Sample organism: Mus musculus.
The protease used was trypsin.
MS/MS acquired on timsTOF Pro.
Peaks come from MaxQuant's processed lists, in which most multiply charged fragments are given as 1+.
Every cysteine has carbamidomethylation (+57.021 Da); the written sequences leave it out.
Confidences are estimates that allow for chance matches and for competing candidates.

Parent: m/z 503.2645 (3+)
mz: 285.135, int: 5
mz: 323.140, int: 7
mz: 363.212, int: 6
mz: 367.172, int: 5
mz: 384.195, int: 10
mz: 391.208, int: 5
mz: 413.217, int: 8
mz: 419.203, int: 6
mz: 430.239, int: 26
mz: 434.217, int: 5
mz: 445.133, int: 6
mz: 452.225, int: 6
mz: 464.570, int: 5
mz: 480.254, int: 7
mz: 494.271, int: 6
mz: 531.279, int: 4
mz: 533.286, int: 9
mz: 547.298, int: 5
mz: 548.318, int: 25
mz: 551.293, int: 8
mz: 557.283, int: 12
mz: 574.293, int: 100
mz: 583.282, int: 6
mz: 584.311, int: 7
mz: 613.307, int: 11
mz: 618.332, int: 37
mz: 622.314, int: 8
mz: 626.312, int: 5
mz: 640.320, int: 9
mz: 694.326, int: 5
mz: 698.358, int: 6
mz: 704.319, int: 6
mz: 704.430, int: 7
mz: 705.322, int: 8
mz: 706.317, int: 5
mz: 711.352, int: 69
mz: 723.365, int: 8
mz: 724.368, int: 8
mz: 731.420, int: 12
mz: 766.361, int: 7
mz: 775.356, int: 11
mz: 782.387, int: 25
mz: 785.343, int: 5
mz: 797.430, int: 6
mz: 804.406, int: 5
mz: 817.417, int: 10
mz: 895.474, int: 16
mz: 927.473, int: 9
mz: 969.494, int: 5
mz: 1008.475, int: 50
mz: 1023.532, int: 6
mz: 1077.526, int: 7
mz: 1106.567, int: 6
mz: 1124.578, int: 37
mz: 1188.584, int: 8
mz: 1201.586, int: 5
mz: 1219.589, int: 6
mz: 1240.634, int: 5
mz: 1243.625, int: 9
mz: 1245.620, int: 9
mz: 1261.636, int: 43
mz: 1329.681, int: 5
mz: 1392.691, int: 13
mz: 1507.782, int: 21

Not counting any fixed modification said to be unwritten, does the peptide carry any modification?
None.

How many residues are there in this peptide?
The peptide is 14 residues long.

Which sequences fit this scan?
1. VFHTQLAHGSPTGR, 0.99

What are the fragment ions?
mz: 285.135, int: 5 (internal-FH)
mz: 323.140, int: 7 (n/a)
mz: 363.212, int: 6 (n/a)
mz: 367.172, int: 5 (internal-HTQ)
mz: 384.195, int: 10 (n/a)
mz: 391.208, int: 5 (n/a)
mz: 413.217, int: 8 (y4-NH3)
mz: 419.203, int: 6 (n/a)
mz: 430.239, int: 26 (y4)
mz: 434.217, int: 5 (n/a)
mz: 445.133, int: 6 (n/a)
mz: 452.225, int: 6 (n/a)
mz: 464.570, int: 5 (n/a)
mz: 480.254, int: 7 (internal-HTQL)
mz: 494.271, int: 6 (n/a)
mz: 531.279, int: 4 (n/a)
mz: 533.286, int: 9 (n/a)
mz: 547.298, int: 5 (n/a)
mz: 548.318, int: 25 (n/a)
mz: 551.293, int: 8 (n/a)
mz: 557.283, int: 12 (n/a)
mz: 574.293, int: 100 (y6)
mz: 583.282, int: 6 (n/a)
mz: 584.311, int: 7 (n/a)
mz: 613.307, int: 11 (b5)
mz: 618.332, int: 37 (n/a)
mz: 622.314, int: 8 (y12-H2O++)
mz: 626.312, int: 5 (n/a)
mz: 640.320, int: 9 (n/a)
mz: 694.326, int: 5 (y7-NH3)
mz: 698.358, int: 6 (n/a)
mz: 704.319, int: 6 (n/a)
mz: 704.430, int: 7 (n/a)
mz: 705.322, int: 8 (n/a)
mz: 706.317, int: 5 (n/a)
mz: 711.352, int: 69 (y7)
mz: 723.365, int: 8 (n/a)
mz: 724.368, int: 8 (n/a)
mz: 731.420, int: 12 (n/a)
mz: 766.361, int: 7 (n/a)
mz: 775.356, int: 11 (n/a)
mz: 782.387, int: 25 (y8)
mz: 785.343, int: 5 (n/a)
mz: 797.430, int: 6 (b7)
mz: 804.406, int: 5 (n/a)
mz: 817.417, int: 10 (n/a)
mz: 895.474, int: 16 (y9)
mz: 927.473, int: 9 (n/a)
mz: 969.494, int: 5 (n/a)
mz: 1008.475, int: 50 (n/a)
mz: 1023.532, int: 6 (y10)
mz: 1077.526, int: 7 (n/a)
mz: 1106.567, int: 6 (y11-H2O)
mz: 1124.578, int: 37 (y11)
mz: 1188.584, int: 8 (n/a)
mz: 1201.586, int: 5 (n/a)
mz: 1219.589, int: 6 (n/a)
mz: 1240.634, int: 5 (n/a)
mz: 1243.625, int: 9 (y12-H2O)
mz: 1245.620, int: 9 (n/a)
mz: 1261.636, int: 43 (y12)
mz: 1329.681, int: 5 (n/a)
mz: 1392.691, int: 13 (n/a)
mz: 1507.782, int: 21 (parent)

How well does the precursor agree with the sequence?
Calculation gives m/z 503.2637, hence an error of +1.7 ppm.

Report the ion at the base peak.
The signal at m/z 574.293 is annotated y6: the last 6 residues (GSPTGR), charge 1+.

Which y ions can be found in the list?
y4, y6, y7, y8, y9, y10, y11 and y12.